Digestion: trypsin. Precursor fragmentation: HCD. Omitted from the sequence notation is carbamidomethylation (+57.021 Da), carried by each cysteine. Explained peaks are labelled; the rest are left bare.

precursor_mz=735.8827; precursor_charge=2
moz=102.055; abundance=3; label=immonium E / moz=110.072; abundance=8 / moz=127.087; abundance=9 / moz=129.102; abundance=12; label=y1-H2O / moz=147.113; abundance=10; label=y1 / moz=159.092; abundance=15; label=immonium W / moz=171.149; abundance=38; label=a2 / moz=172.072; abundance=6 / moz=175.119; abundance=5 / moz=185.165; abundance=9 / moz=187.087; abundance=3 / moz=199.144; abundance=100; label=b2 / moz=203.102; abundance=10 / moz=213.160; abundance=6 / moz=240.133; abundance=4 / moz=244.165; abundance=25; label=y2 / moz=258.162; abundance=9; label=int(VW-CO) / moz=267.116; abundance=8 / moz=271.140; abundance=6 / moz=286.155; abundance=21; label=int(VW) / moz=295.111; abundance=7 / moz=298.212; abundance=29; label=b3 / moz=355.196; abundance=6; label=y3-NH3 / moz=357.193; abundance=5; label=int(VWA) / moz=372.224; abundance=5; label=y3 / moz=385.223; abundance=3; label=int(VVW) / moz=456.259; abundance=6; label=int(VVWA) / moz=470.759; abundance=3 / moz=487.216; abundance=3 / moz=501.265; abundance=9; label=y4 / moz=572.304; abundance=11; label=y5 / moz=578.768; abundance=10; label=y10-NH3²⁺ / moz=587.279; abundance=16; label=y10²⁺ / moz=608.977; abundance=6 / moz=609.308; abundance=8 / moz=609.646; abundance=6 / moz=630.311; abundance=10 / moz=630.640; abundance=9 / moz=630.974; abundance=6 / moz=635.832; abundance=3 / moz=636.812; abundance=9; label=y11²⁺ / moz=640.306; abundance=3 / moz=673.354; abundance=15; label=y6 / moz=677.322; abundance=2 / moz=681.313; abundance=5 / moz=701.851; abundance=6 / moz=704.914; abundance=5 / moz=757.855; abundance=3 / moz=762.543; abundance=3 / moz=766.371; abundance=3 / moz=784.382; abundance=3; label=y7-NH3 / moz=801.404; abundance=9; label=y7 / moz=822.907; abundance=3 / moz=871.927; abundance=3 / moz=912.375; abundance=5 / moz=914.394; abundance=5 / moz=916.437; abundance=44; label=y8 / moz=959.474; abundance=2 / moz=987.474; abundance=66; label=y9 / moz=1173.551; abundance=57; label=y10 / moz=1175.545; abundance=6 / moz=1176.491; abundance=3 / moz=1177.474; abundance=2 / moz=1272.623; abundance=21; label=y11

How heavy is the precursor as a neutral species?
The expression (m/z − 1.00728) × 2 evaluates to 1469.751 Da.

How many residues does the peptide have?
The peptide has 13 residues.

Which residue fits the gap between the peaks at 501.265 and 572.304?
Gap: 71.039 | Match: alanine (A) | Residue mass: 71.037

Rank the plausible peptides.
- VVVWADQTAEQPK (prob. 99%)

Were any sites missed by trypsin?
No.